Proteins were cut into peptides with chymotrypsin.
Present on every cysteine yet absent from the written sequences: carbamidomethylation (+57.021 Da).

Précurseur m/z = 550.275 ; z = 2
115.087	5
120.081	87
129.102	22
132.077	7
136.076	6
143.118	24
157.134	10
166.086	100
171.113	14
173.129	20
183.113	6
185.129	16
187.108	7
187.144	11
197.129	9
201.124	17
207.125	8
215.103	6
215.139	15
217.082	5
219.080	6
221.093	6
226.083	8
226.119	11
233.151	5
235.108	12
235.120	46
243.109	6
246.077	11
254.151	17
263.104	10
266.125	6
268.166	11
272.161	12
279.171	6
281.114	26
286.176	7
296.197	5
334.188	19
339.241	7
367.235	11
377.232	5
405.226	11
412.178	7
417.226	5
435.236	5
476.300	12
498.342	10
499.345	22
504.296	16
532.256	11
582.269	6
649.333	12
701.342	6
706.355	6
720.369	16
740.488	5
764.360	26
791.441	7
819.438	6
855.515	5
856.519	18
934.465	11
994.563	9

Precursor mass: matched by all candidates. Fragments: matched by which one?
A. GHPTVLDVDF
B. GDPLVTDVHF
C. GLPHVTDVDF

C, namely GLPHVTDVDF.

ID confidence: 99%
Peak labels: 120.081 -> F immonium; 143.118 -> a2+; 166.086 -> y1+; 171.113 -> b2+; 263.104 -> y2-H2O+; 268.166 -> b3+; 281.114 -> y2+; 334.188 -> PHV internal; 377.232 -> a4+; 405.226 -> b4+; 435.236 -> PHVT internal; 476.300 -> a5+; 504.296 -> b5+; 649.333 -> PHVTDV internal; 720.369 -> b7+; 791.441 -> a8+; 819.438 -> b8+; 934.465 -> b9+